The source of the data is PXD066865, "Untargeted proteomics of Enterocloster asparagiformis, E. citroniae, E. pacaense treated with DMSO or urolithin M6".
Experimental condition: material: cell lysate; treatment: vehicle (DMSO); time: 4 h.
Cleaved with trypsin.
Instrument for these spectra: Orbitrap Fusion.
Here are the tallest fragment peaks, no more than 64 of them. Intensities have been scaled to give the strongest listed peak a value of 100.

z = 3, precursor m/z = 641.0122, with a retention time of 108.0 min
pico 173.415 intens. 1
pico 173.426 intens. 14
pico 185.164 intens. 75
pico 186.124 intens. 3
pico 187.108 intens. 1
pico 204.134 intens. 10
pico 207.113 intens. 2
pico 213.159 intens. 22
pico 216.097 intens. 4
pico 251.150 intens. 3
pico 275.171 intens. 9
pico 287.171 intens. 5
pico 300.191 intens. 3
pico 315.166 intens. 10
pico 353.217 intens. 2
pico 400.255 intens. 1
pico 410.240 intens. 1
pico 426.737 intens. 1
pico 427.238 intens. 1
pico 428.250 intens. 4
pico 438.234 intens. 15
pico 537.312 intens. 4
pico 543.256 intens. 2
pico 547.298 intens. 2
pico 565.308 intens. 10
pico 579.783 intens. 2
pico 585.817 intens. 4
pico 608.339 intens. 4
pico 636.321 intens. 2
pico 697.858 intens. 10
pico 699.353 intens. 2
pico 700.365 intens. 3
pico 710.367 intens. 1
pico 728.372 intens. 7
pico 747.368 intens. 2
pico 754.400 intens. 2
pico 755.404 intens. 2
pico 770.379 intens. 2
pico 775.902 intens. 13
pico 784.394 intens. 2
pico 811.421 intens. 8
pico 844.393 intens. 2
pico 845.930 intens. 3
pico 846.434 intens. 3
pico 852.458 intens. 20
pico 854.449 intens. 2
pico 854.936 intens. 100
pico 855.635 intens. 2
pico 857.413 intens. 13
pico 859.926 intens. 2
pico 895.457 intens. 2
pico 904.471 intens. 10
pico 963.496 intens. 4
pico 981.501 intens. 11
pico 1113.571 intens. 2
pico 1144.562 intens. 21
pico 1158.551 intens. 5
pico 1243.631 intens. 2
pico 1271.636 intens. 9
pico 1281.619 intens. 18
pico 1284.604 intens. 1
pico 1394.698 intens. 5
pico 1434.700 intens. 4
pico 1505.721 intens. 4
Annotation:
m/z 204.13: y2
m/z 275.17: y3
m/z 438.23: y4
m/z 608.34: y6
m/z 755.40: y7
m/z 852.46: y8
m/z 426.74: y8^2
m/z 981.50: y9
m/z 1144.56: y10
m/z 1281.62: y11
m/z 1394.70: y12
m/z 697.86: y12^2
m/z 775.90: y14^2
m/z 811.42: y15^2
m/z 854.94: y16^2
m/z 904.47: y17^2
m/z 213.16: b2
m/z 300.19: b3
m/z 428.25: b5
m/z 186.12: y2-18
m/z 187.11: y2-17
m/z 963.50: y9-18
m/z 845.93: y16-18^2
m/z 895.46: y17-18^2
m/z 353.22: b4-18
m/z 410.24: b5-18
m/z 185.16: a2
m/z 400.26: a5
m/z 216.10: SAG internal
m/z 251.15: IH internal
m/z 315.17: VSAG internal
m/z 543.26: IHYE internal
m/z 427.24: y8^2 13C
m/z 846.43: y16-18^2 13C
Best match: LVSAGVIHYEPFGIYAGK
Conf.: secure
Mods: none; Chemical formula: C92H137N21O24; Monoisotopic mass: 1920.0145 Da; Matched intensity: 78%; Protein match: NLPA lipoprotein (CLOSTASPAR_03653, C0D313); Location: 137-154; Order not fixed by the main ion series: G13-I14, G17-K18